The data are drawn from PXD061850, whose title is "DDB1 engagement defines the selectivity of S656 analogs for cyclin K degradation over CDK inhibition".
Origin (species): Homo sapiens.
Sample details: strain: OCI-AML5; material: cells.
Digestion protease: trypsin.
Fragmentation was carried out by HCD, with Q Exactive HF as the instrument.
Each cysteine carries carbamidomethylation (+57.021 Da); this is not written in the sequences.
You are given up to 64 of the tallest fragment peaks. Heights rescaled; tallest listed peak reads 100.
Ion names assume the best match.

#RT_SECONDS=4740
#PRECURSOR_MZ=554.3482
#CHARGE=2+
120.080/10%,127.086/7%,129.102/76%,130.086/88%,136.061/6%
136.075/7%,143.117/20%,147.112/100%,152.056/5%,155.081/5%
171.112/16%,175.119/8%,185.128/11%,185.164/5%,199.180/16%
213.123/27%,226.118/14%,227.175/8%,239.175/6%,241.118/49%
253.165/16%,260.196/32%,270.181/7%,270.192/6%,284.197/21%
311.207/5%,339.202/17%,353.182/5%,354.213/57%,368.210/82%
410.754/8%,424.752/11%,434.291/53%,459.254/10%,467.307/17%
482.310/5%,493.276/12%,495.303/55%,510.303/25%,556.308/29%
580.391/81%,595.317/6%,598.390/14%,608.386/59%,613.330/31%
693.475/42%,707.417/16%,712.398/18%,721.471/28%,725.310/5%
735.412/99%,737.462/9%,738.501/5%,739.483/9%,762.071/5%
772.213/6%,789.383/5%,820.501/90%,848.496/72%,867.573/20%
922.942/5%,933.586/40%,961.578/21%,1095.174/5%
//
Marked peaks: 129.102 -> y1-H2O | 130.086 -> y1-NH3 | 147.112 -> y1 | 199.180 -> int. LL-CO | 213.123 -> a2 | 226.118 -> int. PQ | 227.175 -> int. LL | 241.118 -> b2 | 260.196 -> y2 | 270.192 -> int. IR | 339.202 -> int. PQL | 368.210 -> b6++ | 424.752 -> b7++ | 434.291 -> y7++ | 482.310 -> a4 | 493.276 -> b4-NH3 | 495.303 -> int. IRPQ | 510.303 -> b4 | 598.390 -> y5 | 707.417 -> a6 | 735.412 -> b6 | 737.462 -> y6-NH3 | 820.501 -> a7 | 848.496 -> b7 | 867.573 -> y7 | 933.586 -> a8 | 961.578 -> b8
Peptide call: (+26.02)-VDIRPQLLK
Confidence: 0.80
Other possibilities: none close
Precursor neutral mass: 1106.682 Da